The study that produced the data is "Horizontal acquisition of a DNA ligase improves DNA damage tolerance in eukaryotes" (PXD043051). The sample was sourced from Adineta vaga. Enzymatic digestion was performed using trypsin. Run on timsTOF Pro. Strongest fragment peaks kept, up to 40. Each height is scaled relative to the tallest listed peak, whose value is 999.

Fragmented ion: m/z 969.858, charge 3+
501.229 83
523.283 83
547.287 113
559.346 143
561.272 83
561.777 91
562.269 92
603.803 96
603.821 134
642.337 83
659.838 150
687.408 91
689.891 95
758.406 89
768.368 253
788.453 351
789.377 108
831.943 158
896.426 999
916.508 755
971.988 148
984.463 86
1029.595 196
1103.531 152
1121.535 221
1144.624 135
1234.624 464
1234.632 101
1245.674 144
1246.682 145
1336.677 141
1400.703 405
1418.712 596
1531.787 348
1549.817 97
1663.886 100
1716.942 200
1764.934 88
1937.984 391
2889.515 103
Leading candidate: HPASLDFQPQITTLLTDLGATQAEVLK - good, 90%
Mods: none
Calculated monoisotopic mass: 2906.5389 Da
Explained intensity: 65%
Precursor neutral mass: 2906.552 Da
Peaks accounted for: y5 = 559.346, y6 = 687.408, y7 = 788.453, y9 = 916.508, y10 = 1029.595, y11 = 1144.624, y12 = 1245.674, b7 = 768.368, b8 = 896.426, b10 = 1121.535, b10++ = 561.272, b11 = 1234.624, b14 = 1549.817, b15++ = 831.943, b10-H2O = 1103.531, b13-H2O = 1418.712, b14-H2O = 1531.787, b10++ iso1 = 561.777, y12 iso1 = 1246.682